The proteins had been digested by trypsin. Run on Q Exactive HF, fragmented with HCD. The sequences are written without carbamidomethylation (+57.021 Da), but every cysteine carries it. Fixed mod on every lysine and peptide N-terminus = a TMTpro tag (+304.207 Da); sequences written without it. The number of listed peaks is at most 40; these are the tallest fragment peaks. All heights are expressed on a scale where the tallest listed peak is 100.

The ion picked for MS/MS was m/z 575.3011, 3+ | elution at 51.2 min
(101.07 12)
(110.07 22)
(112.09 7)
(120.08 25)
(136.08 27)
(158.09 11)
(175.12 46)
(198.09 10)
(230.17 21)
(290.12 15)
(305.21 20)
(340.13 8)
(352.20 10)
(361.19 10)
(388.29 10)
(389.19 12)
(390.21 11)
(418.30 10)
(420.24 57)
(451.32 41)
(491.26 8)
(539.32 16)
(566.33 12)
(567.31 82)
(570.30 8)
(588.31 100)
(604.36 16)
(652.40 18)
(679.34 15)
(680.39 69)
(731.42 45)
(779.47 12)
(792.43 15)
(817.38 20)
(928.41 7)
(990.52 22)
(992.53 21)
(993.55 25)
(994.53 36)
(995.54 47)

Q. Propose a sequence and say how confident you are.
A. DFIVQGGDPTGTGR
Confidence: 0.99
Alternatives: n/a

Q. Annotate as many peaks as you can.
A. 588.31 = y6, 567.31 = b2, 680.39 = b3, 420.24 = b1, 175.12 = y1, 120.08 = imm F, 817.38 = y9, 305.21 = whole tag, 652.40 = a3, 539.32 = a2, 101.07 = imm Q, 779.47 = b4, 390.21 = y4, 158.09 = y1-NH3, 570.30 = y6-H2O, 491.26 = y5, 928.41 = y10-NH3, 112.09 = imm R-NH3

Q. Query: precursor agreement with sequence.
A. The theoretical m/z is 575.3027, which gives an error of -2.7 ppm.

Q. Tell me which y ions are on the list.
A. y1, y4, y5, y6 and y9.